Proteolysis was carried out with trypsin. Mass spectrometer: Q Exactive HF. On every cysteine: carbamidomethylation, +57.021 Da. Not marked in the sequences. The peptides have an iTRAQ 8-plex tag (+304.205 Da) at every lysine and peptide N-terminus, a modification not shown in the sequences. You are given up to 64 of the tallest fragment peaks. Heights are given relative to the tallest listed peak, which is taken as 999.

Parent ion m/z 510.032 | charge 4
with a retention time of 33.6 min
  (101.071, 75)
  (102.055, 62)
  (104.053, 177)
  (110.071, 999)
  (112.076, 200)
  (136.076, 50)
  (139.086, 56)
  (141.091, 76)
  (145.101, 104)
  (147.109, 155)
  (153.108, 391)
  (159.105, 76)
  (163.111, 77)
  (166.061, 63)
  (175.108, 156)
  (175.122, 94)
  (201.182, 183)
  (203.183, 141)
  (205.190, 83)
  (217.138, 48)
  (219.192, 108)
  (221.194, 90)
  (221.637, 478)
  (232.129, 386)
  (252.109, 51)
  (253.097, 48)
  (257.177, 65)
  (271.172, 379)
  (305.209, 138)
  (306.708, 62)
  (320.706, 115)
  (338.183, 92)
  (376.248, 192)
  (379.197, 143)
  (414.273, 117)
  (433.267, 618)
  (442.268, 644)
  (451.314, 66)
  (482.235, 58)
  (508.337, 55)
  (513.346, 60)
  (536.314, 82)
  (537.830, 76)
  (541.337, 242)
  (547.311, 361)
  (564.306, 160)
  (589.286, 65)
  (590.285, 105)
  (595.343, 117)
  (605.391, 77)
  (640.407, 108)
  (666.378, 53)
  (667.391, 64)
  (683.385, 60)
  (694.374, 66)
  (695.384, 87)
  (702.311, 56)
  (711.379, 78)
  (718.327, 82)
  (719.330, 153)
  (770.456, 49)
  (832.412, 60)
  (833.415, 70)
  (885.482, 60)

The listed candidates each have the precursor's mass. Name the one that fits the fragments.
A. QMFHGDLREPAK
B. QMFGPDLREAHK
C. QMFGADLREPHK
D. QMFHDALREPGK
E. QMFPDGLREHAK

D, QMFHDALREPGK. Compare the matched b and y ions: 5 for A, 4 for B, 4 for C, 9 for D and 4 for E.

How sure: 0.99
Explained peaks:
- 451.314: y(1)
- 508.337: y(2)
- 605.391: y(3)
- 537.830: y(7)^2
- 595.343: y(8)^2
- 433.267: b(1)
- 564.306: b(2)
- 711.379: b(3)
- 482.235: b(5)^2
- 536.314: a(2)
- 683.385: a(3)
- 101.071: immonium Q
- 102.055: immonium E
- 104.053: immonium M
- 110.071: immonium H
- 305.209: whole tag